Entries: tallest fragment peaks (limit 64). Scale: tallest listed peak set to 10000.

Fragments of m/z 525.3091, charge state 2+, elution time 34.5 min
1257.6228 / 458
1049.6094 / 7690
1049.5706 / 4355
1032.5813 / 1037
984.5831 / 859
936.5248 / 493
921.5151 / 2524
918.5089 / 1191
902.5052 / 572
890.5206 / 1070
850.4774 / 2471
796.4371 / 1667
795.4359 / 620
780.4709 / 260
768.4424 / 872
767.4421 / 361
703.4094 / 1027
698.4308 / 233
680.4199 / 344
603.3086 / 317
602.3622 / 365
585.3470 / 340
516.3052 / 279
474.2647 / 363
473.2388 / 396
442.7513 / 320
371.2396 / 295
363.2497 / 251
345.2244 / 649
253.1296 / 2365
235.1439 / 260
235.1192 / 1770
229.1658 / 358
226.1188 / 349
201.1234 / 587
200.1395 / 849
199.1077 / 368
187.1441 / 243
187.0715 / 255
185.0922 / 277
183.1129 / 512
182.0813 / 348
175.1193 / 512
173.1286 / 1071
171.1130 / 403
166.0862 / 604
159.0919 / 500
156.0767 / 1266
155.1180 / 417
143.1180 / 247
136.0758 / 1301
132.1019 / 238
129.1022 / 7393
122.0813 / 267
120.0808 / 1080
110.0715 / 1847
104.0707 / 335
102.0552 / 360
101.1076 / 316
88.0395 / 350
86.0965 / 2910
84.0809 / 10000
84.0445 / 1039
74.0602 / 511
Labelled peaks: 132.1019 y(1), 602.3622 y(5), 703.4094 y(6), 850.4774 y(7), 921.5151 y(8), 200.1395 b(2), 918.5089 b(8), 183.1129 b(2)-NH3, 101.1076 a(1), 890.5206 a(8), 516.3052 precursor-H2O++, 1049.6094 precursor, 74.0602 imm T, 84.0809 imm K-NH3, 86.0965 imm L/I, 120.0808 imm F
Candidate: KAFTIRSNL [55%] / KAFTQRSVL [35%]
Neutral mass: 1048.604 Da

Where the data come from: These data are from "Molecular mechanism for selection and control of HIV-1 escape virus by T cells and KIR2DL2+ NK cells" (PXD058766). Species listed for the study: Homo sapiens and Human immunodeficiency virus 1. HLA class I-peptide complexes immunoprecipitated with W6/32 from infected cells, acid-eluted, RP-HPLC pre-fractionated into odd/even pools; nanoLC C18 60 min gradient, Q Exactive HF-X DDA, HCD. The peptides were analyzed without enzymatic digestion.